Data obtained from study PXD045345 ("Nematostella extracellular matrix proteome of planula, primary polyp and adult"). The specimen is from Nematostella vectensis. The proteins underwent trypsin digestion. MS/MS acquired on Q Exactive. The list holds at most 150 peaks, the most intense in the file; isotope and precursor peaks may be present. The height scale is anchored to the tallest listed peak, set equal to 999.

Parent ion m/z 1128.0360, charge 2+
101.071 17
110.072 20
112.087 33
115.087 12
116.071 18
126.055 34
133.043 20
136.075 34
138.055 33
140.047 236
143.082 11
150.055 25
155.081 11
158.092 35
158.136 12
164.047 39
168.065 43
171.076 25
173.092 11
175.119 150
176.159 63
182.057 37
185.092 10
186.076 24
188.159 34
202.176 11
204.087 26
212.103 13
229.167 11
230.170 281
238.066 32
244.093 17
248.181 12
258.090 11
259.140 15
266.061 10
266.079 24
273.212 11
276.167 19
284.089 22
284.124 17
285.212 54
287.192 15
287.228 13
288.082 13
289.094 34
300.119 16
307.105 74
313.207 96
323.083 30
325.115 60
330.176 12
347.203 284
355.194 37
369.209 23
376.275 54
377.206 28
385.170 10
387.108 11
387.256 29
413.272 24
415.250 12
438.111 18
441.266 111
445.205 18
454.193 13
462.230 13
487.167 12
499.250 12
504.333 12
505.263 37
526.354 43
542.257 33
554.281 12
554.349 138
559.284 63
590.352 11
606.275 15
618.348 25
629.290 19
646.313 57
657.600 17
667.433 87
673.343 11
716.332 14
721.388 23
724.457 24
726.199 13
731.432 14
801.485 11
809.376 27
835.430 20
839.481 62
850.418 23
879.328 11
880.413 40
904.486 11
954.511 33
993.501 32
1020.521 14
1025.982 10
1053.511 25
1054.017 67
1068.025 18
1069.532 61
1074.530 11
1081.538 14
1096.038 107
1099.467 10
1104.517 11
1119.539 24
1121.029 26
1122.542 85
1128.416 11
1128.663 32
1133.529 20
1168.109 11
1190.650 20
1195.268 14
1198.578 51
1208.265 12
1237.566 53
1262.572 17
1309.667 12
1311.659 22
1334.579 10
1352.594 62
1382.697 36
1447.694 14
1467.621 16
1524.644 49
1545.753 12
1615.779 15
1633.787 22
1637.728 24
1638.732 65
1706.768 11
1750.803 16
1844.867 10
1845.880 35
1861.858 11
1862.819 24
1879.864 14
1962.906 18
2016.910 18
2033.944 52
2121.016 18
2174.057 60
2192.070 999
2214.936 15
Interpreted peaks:
y1 175.119
y2 276.167
y3 347.203
y4 462.230
y5 559.284
y6 646.313
y7 809.376
y8 880.413
y9 993.501
y10 1122.542
y11 1237.566
y12 1352.594
y13 1467.621
y14 1524.644
y15 1637.728
y16 1750.803
b1 377.206
b2 505.263
b3 618.348
b4 731.432
b8 1133.529
b9 1262.572
y1-NH3 158.092
y2-NH3 259.140
y3-NH3 330.176
y4-NH3 445.205
y5-NH3 542.257
y6-NH3 629.290
y10-H2O 1104.517
y12-H2O 1334.579
y17-NH3 1861.858
b2-CH4SO 441.266
b3-CH4SO 554.349
b4-CH4SO 667.433
b5-CH4SO 724.457
b6-CH4SO 839.481
b7-CH4SO 954.511
b8-CH4SO 1069.532
b9-CH4SO 1198.578
b10-CH4SO 1311.659
b11-CH4SO 1382.697
b12-CH4SO 1545.753
b15-CH4SO 1844.867
a3 590.352
prec-CH4SO 2+ 1096.038
int PDA 284.124
int GDD 288.082
int SPD 300.119
int PDAT 385.170
immonium Q 101.071
immonium R-NH3 112.087
immonium Y 136.075
whole tag 230.170
Leading candidate: [TMT6plex]-M[Oxidation]QLLGDDDELAYSPDATR (0.99)
Chemical formula: C92[13C]4H152N23[15N]O36S
Precursor error: -2.3 ppm
Backbone bonds with an ion: 17 of 17
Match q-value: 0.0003
Order taken from the database: none